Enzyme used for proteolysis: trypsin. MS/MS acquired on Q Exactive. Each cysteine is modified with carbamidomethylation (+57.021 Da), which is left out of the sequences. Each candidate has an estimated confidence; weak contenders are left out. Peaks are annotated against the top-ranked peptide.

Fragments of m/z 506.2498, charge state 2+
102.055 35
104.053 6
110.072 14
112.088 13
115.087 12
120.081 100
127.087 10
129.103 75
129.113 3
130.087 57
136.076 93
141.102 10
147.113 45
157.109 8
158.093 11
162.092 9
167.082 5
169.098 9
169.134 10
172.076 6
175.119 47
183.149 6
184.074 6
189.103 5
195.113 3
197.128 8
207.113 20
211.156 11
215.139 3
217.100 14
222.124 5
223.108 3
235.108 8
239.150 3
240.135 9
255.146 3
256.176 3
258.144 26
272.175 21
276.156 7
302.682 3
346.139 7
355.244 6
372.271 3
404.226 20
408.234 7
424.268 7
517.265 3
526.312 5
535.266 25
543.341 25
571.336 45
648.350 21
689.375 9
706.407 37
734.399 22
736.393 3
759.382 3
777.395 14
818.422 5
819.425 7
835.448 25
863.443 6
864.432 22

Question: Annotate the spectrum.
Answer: 175.119 = y1 +R, 404.226 = y4 +SAA, 535.266 = y5 +M, 648.350 = y6 +L, 777.395 = y7 +E, 864.432 = y8 +S, 235.108 = b2 +FS, 157.109 = y1-H2O, 158.093 = y1-NH3, 759.382 = y7-H2O, 217.100 = b2-H2O, 346.139 = b3-H2O, 207.113 = a2, 102.055 = immonium E, 104.053 = immonium M, 112.088 = immonium R-NH3, 120.081 = immonium F, 129.113 = immonium R

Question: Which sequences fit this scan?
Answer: {"FSELMSAAR": "99%"}

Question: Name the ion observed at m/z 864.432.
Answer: It is y8 at m/z 864.432: the last 8 residues (SELMSAAR), charge 1+.